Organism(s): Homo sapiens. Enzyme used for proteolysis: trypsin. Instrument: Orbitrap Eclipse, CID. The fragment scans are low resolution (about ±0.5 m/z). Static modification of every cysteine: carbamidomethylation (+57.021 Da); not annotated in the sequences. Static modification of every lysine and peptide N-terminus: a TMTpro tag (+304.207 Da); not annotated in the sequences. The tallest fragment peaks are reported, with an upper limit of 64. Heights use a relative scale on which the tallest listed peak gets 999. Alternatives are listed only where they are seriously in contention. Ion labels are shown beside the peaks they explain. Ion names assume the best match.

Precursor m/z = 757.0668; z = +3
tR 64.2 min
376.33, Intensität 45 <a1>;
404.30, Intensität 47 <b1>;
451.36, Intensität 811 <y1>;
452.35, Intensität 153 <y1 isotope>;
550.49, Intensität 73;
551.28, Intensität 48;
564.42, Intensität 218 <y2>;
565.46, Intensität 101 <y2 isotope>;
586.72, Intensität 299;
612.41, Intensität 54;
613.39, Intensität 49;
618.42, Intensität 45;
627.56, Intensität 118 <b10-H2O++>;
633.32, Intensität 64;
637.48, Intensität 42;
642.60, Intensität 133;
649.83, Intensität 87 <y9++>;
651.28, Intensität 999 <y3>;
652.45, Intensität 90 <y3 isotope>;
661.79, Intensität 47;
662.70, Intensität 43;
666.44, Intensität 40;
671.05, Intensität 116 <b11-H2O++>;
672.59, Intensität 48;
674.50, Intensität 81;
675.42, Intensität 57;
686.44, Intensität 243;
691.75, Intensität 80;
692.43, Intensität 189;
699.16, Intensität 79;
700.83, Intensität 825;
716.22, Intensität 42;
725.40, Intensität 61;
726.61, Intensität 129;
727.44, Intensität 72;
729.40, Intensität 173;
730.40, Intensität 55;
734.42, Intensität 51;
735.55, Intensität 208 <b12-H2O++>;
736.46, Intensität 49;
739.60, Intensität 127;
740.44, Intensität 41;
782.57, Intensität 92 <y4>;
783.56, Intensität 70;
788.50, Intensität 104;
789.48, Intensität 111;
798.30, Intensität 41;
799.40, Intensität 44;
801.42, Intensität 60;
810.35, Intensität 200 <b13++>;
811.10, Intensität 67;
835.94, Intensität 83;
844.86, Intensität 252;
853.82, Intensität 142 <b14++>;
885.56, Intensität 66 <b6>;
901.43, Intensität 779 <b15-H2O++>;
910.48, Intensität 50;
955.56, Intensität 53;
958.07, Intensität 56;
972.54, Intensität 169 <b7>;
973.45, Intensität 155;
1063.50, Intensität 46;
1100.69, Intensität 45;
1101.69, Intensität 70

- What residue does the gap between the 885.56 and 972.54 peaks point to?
  Subtraction gives 86.98, which matches the residue mass of serine (S) (87.03).

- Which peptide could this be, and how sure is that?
  VSSGYSSPTTSEMSIK
Match probability: 99%

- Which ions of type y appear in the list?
  y1, y2, y3, y4 and y9.

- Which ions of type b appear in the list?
  b1, b6, b7, b13 and b14.

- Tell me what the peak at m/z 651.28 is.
  Ion y3 is the peak at m/z 651.28: the last 3 residues (SIK), charge 1+.